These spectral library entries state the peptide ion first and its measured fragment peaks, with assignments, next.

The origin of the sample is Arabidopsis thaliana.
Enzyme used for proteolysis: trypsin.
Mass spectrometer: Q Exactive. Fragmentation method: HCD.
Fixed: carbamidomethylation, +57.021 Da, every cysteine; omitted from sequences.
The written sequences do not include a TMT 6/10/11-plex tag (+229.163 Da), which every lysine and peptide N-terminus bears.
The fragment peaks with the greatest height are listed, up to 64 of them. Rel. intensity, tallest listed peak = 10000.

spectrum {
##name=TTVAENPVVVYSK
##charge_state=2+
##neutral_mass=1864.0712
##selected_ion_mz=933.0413
          MZ    rel. int.          ion
--------------------------------------
     149.878         2272
     149.892         3247
     173.461         1758
     175.118          873
     228.097         1235
     230.170        10000  cleaved tag
     248.179         1213
     289.206          806
     317.201          936
     331.217          936         b(1)
     342.139          877
     373.174          820
     376.276         7737         y(1)
     425.174         3195
     443.188         1789
     463.312         3380         y(2)
     489.355          945
     504.334         1733
     524.248         1665
     560.390          848
     575.373         2347
     576.386         1939
     591.331         7012
     592.320         1892
     620.305         4053
     691.381         1055
     703.423         1755         a(5)
     719.378         4744
     725.441          938         y(4)
     731.414         1216         b(5)
     774.538          810
     775.528         1826
     803.525         2445
     804.518          959
     824.499          929         y(5)
     832.465         4209
     834.468         1805
     845.455         2131         b(6)
     874.561         2099
     889.545         1663
     890.555         4110
     901.507         2729
     911.505          925
     915.531         1389
     916.527         2631
     924.528         2257  prec-17(2+)
     925.019         2219
     975.609         2483
    1014.555          979
    1020.636          975         y(7)
    1027.530          881
    1032.565         1381
    1034.583         2801
    1035.573          763
    1041.558         1040
    1046.643          794
    1147.664         2050
    1160.680         1435
    1181.658         2636
    1246.743         1252
    1291.678          944
    1323.747         1950
    1462.859          862
    1708.942         1225
}
Confidence: firm

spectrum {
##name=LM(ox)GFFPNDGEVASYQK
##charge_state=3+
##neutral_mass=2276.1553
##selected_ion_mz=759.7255
          MZ    rel. int.          ion
--------------------------------------
     110.070          886
     120.081         1714        Imm-F
     136.076         3622        Imm-Y
     173.461         1282
     185.091          763
     212.101          965
     230.170         6070  cleaved tag
     248.180         2502
     288.117          782
     327.130         2041 internal-PND
     367.123          797
     371.705          991
     376.276         9867         y(1)
     384.149         1125 internal-PNDG
     393.233         1728
     436.227         1043
     461.244          811
     471.311         3298
     485.199          899
     487.306          782      y(2)-17
     489.357         3014
     496.164          821
     504.335         4231         y(2)
     506.319         1114
     513.193         2228 internal-PNDGE
     562.318         2070
     584.396         3279
     593.354          779
     604.387         2420
     610.390         1932
     630.377          820      b(4)-64
     667.401         2891         y(3)
     685.443         1759
     694.379         3857         b(4)
     719.413         3527
     754.430         6766         y(4)
     768.481          892
     777.451         1826      b(5)-64
     778.378         1681
     797.440         1605
     813.463         1770
     825.469         4863         y(5)
     841.447        10000         b(5)
     843.473         2004
     861.462          925
     886.990         1355
     889.461         1001
     904.600         2307
     924.528         1288         y(6)
     929.016          814
     941.444         1304
     943.533         1416
     944.484          771
     946.525          798
     960.505         1081
     972.554         3236
    1052.076          835
    1052.567         1982
    1053.547          777
    1059.540         1669
    1060.586         2988
    1061.090         5634
    1353.616         1148
    1355.646          800
}
Confidence: firm